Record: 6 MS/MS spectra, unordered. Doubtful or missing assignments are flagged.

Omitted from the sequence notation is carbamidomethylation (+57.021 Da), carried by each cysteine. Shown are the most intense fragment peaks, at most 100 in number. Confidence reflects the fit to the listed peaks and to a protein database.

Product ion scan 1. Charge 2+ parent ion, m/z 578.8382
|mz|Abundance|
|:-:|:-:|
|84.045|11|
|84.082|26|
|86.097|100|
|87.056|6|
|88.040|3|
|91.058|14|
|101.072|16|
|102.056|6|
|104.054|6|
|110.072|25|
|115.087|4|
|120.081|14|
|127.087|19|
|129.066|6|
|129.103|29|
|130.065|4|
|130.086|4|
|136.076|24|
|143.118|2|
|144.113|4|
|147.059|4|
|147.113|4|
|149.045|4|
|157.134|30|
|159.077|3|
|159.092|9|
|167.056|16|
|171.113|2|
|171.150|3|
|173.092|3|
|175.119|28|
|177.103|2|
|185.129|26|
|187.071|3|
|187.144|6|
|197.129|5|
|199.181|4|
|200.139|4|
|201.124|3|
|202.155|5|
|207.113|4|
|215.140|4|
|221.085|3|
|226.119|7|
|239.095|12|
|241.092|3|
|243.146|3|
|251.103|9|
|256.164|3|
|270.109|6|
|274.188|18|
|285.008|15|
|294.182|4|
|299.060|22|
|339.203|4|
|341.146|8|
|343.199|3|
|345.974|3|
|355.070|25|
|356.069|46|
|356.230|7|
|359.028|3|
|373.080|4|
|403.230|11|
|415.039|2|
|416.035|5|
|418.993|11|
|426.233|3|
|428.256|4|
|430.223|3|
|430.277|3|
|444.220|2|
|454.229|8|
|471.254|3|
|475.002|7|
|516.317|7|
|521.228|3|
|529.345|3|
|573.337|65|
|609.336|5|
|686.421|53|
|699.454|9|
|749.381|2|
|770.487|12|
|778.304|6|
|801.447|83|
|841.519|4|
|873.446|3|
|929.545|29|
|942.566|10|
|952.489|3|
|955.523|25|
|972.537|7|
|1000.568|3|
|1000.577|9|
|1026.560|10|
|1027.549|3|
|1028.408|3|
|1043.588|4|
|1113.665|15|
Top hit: LAK[Carbamyl]DLGIEVR (45%); or LAK[Carbamyl]DLGLEVR (45%)
Mass alone cannot separate the I and L versions.
Fragment annotation for the first candidate: {"84.05": "imm. E-H2O", "86.10": "imm. L/I", "88.04": "imm. D", "102.06": "imm. E", "143.12": "LG-CO internal", "157.13": "a2", "171.11": "LG internal", "175.12": "y1", "185.13": "b2", "243.15": "AK[Carbamyl] internal", "274.19": "y2", "339.20": "b3-NH3", "356.23": "b3", "403.23": "y3", "454.23": "b4-NH3", "471.25": "b4", "516.32": "y4", "573.34": "y5", "686.42": "y6", "801.45": "y7", "955.52": "y8-NH3", "1026.56": "y9-NH3", "1043.59": "y9"}

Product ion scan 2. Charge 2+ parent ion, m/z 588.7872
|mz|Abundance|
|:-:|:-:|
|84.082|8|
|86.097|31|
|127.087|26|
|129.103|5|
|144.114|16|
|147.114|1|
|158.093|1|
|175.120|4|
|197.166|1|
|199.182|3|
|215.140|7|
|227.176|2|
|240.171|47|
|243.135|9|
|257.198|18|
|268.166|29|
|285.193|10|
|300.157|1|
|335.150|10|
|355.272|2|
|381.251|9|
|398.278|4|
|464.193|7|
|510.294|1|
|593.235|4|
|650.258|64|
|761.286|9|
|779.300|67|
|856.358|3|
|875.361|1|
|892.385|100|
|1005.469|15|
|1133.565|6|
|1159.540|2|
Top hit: K[Carbamyl]LLEGEECR (65%); or [Carbamyl]-KLLEGEECR (25%)
The site of the modification is ambiguous.
Fragment annotation for the first candidate: {"86.10": "imm. L/I", "144.11": "a1", "158.09": "y1-NH3", "175.12": "y1", "199.18": "LL-CO internal", "215.14": "LE-CO internal", "227.18": "LL internal", "243.14": "LE internal", "257.20": "a2", "268.17": "b2-NH3", "285.19": "b2", "300.16": "LEG internal", "335.15": "y2", "381.25": "b3-NH3", "398.28": "b3", "464.19": "y3", "510.29": "b4-NH3", "593.24": "y4", "650.26": "y5", "761.29": "y6-H2O", "779.30": "y6", "875.36": "y7-NH3", "892.39": "y7", "1005.47": "y8"}

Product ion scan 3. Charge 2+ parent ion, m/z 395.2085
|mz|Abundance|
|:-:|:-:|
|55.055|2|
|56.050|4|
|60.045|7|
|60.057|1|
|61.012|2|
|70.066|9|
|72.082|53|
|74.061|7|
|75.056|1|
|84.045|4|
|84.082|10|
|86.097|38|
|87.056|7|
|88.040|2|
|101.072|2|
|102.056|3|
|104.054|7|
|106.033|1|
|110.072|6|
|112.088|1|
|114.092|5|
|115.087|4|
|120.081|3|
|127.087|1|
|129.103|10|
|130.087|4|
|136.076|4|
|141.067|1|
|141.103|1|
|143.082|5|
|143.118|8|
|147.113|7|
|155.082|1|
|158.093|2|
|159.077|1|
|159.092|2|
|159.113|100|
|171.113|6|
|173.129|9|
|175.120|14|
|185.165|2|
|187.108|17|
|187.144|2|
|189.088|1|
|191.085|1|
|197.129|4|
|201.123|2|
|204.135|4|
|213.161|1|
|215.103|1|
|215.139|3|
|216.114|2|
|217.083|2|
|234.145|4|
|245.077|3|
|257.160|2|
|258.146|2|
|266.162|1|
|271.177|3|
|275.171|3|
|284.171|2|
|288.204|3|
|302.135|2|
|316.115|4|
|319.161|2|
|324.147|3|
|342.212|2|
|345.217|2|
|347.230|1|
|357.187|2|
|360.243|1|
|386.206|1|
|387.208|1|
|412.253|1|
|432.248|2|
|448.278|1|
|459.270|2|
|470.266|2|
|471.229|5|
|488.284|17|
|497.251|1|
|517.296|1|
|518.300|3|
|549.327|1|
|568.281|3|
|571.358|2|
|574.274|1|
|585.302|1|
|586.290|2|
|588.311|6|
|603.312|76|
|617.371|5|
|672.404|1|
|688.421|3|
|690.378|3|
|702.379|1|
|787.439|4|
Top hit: SVVNS[Formyl]AGK (85%)
Modifications: formylation on S5
Residues the ladder does not order: V3-S5
Fragment annotation: {"60.05": "a1", "72.08": "imm. V", "84.08": "imm. K-NH3", "87.06": "imm. N", "129.10": "y1-H2O", "130.09": "y1-NH3", "147.11": "y1", "159.11": "a2", "187.11": "b2", "204.14": "y2", "257.16": "y3-H2O", "258.15": "y3-NH3", "275.17": "y3", "386.21": "prec-H2O^2", "585.30": "y6-H2O", "586.29": "b6", "603.31": "y6", "702.38": "y7"}

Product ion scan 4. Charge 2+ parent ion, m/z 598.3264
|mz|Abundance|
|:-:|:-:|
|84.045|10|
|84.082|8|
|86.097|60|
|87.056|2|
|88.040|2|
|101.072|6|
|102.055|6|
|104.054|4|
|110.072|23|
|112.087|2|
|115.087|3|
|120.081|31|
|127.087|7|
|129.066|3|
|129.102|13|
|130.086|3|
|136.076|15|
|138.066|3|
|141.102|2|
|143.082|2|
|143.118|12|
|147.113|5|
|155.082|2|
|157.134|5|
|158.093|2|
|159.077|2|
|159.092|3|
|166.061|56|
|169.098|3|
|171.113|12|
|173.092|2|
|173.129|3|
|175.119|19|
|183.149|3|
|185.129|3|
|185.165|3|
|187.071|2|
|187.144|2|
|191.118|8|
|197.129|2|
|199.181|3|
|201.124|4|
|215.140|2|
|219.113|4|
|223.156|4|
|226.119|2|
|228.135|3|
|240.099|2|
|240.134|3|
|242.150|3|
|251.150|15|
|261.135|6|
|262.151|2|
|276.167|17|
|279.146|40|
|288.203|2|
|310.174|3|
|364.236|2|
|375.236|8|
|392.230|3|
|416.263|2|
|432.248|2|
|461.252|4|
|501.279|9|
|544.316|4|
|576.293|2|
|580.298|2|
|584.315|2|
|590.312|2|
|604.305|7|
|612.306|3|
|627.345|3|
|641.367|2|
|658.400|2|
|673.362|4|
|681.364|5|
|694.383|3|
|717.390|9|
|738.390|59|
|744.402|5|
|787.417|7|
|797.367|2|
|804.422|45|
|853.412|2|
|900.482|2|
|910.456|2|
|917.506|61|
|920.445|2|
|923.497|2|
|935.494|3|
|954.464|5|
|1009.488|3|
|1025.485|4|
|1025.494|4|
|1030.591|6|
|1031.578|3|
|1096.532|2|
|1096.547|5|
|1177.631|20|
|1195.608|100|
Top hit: [Formyl]-HIISINDLSR (85%)
Modifications: formylation on the N-terminus
Residues the ladder does not order: N6-D7
Fragment annotation: {"86.10": "imm. L/I", "87.06": "imm. N", "88.04": "imm. D", "110.07": "imm. H", "112.09": "imm. R-NH3", "138.07": "a1", "158.09": "y1-NH3", "166.06": "b1", "173.13": "IS-CO internal", "175.12": "y1", "201.12": "IS internal", "228.14": "IN internal", "251.15": "a2", "261.14": "b2-H2O", "262.15": "y2", "279.15": "b2", "364.24": "a3", "375.24": "y3", "392.23": "b3", "461.25": "b4-H2O", "604.31": "y5", "717.39": "y6", "804.42": "y7", "900.48": "y8-NH3", "917.51": "y8", "1030.59": "y9"}

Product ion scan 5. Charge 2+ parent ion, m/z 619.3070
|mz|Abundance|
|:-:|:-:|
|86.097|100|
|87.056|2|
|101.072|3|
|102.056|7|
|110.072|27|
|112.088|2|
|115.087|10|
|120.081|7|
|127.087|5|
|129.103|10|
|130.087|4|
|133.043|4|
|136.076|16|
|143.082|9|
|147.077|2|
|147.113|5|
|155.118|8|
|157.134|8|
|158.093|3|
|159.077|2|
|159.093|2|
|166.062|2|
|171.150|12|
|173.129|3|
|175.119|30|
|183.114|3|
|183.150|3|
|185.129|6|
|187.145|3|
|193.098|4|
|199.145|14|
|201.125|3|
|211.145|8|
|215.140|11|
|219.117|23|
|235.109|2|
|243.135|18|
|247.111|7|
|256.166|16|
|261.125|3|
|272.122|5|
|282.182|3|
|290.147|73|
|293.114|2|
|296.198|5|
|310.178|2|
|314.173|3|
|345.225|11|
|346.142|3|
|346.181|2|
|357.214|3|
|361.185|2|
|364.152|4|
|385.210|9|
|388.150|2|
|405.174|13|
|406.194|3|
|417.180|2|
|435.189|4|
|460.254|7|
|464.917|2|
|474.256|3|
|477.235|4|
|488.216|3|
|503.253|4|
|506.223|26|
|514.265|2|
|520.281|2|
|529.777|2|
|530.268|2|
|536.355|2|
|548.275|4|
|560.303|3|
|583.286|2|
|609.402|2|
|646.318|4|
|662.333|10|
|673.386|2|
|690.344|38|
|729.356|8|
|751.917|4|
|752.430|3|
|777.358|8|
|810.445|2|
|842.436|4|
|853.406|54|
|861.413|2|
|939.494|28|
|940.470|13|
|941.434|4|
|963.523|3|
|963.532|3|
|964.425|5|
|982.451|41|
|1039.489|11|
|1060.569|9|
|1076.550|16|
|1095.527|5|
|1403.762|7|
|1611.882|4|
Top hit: AAIEYAITN[Deamidated]DR (99%)
Modifications: deamidation on N9
Residues the ladder does not order: A6-I7
Fragment annotation: {"86.10": "imm. L/I", "102.06": "imm. E", "112.09": "imm. R-NH3", "115.09": "a2", "136.08": "imm. Y", "143.08": "b2", "157.13": "AI-CO internal", "158.09": "y1-NH3", "175.12": "y1", "185.13": "AI internal", "187.15": "IT-CO internal", "215.14": "IT internal", "235.11": "YA internal", "243.14": "IE internal", "256.17": "b3", "290.15": "y2", "293.11": "EY internal", "314.17": "AIE internal", "346.14": "EYA-H2O internal", "357.21": "a4", "364.15": "EYA internal", "385.21": "b4", "388.15": "y3-NH3", "405.17": "y3", "477.24": "AIEY internal", "488.22": "y4-H2O", "506.22": "y4", "520.28": "a5", "548.28": "b5", "690.34": "y6", "853.41": "y7", "982.45": "y8", "1095.53": "y9"}

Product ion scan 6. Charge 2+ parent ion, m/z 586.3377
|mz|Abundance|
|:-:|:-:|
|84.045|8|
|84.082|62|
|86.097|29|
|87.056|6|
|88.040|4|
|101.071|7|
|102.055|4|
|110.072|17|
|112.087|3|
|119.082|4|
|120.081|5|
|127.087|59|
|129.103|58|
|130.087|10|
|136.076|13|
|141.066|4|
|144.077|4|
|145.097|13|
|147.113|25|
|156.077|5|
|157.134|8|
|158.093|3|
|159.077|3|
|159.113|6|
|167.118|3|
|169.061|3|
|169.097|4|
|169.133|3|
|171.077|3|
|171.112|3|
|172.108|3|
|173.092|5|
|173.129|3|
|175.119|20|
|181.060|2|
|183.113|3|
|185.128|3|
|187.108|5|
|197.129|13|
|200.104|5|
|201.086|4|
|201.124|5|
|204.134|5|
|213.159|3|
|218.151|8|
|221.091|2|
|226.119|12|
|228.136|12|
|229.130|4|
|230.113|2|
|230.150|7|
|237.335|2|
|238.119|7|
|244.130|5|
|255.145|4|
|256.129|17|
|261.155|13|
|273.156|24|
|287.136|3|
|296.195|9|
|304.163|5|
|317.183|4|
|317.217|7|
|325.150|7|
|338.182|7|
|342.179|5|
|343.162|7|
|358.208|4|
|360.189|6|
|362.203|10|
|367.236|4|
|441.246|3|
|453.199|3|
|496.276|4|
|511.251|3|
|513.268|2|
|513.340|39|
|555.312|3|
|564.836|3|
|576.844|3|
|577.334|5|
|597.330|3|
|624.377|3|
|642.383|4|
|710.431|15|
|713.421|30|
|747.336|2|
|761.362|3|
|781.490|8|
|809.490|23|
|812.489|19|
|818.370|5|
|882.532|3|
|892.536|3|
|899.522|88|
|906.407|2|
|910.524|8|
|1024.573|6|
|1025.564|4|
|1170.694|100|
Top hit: TK[Carbamyl]SVAEPVVAK (90%)
Modifications: carbamylation on K2
Residues the ladder does not order: T1-K2, P7-V8
Fragment annotation: {"84.05": "imm. E-H2O", "84.08": "imm. K-NH3", "102.06": "imm. E", "129.10": "y1-H2O", "130.09": "y1-NH3", "147.11": "y1", "201.12": "y2-NH3", "218.15": "y2", "255.15": "b2-H2O", "256.13": "b2-NH3", "273.16": "b2", "296.20": "PVV internal", "317.22": "y3", "342.18": "b3-H2O", "343.16": "b3-NH3", "358.21": "K[Carbamyl]SV internal", "360.19": "b3", "367.24": "PVVA internal", "441.25": "b4-H2O", "513.27": "b5-NH3", "513.34": "y5", "577.33": "prec-H2O^2", "624.38": "y6-H2O", "642.38": "y6", "713.42": "y7", "812.49": "y8", "899.52": "y9", "1025.56": "b10"}

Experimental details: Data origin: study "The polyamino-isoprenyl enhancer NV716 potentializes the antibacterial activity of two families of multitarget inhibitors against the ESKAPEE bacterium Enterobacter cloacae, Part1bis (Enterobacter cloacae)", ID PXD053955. This sample is of Enterobacter cloacae origin. Digestion was done with trypsin. The instrument in this experiment was Q Exactive Plus. Fragments with a clear isotope pattern were recalculated as singly charged ions.